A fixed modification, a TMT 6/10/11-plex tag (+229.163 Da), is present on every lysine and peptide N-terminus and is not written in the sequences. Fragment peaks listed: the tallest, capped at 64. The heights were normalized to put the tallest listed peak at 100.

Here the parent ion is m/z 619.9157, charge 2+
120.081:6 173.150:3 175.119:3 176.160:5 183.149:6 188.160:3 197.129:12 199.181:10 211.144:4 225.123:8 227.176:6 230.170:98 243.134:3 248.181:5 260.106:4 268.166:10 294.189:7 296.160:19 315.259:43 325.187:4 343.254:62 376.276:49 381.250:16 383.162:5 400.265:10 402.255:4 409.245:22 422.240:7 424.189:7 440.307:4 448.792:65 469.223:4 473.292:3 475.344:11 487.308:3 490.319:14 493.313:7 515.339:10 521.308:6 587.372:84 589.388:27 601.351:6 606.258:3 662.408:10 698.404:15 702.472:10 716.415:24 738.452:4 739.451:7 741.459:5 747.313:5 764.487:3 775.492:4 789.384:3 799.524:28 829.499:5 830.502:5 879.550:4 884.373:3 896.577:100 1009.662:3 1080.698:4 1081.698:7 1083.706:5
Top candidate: LPPINVK
Estimated confidence: confident, 99%
Modified residues: only the fixed ones; Calculated monoisotopic mass: 1237.8164 Da; Error: +0.4 ppm; Intensity explained: 57%; Backbone bonds with an ion: 6 of 6; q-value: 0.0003; Protein: LP11186p (Dmel\CG8372, Q8IPG2); Residues: 34-40; Precursor neutral mass: 1237.817 Da
What each peak is:
ion	m/z
y6+	896.58
intact tag	230.17
y6++	448.79
b1+	343.25
y1+	376.28
a1+	315.26
y5+	799.52
y3+	589.39
y2+	475.34
y5++	400.27
y4+	702.47
internal PPIN	422.24
internal PI-CO	183.15
internal PPINV	521.31
b2+	440.31
internal PI	211.14
internal PIN	325.19
y6-NH3+	879.55
b5+	764.49

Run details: Species: Drosophila melanogaster. Sample conditions: run type: fraction series; strain: w1118; material: thorax (skeletal muscle), male; mixed conditions: age 1 week and 8 weeks; fraction: 13. Protease used: trypsin. Instrument = Orbitrap Fusion; fragmentation = HCD.